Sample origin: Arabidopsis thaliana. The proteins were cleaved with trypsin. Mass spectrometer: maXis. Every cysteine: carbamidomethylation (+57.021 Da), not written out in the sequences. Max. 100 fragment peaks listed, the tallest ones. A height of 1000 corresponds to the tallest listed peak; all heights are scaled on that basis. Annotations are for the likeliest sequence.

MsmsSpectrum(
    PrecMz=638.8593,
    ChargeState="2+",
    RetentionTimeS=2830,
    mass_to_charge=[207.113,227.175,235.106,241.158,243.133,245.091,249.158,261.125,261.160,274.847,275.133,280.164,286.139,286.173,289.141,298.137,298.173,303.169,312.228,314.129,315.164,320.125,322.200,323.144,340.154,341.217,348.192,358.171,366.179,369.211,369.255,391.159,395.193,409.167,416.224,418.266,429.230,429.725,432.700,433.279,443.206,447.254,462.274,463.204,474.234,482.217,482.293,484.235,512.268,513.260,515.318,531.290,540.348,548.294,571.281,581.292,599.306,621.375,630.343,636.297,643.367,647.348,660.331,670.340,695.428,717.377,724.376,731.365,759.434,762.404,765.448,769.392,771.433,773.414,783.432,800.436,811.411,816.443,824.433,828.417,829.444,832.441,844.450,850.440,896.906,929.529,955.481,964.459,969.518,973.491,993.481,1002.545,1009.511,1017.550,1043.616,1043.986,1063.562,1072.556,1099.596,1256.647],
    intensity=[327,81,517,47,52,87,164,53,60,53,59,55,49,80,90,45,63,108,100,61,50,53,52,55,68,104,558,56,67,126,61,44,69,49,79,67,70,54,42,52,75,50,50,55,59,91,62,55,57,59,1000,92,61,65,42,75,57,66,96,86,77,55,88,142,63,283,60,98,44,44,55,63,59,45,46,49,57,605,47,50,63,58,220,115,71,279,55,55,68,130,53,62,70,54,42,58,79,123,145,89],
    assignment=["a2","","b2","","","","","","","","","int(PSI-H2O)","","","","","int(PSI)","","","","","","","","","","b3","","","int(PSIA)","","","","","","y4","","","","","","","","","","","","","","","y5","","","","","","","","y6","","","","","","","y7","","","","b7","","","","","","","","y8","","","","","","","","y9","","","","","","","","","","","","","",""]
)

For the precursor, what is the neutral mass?
Applying (m/z − 1.00728) × 2 yields 1275.704 Da.

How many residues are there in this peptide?
Length: 12 residues.

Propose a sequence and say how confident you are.
SFLIVSDPSIAK 99%

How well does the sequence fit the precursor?
The deviation from the calculated m/z of 638.8610 is -2.7 ppm.

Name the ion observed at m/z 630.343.
m/z 630.343 = y6; the last 6 residues (DPSIAK), charge 1+.

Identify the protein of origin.
Protein LUTEIN DEFICIENT 5, chloroplastic (CYP97A3, Q93VK5), residues 151 to 162 (other genes whose proteins hold it: 1).

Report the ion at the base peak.
The ion at m/z 515.318 is y5, corresponding to the last 5 residues (PSIAK), charge 1+.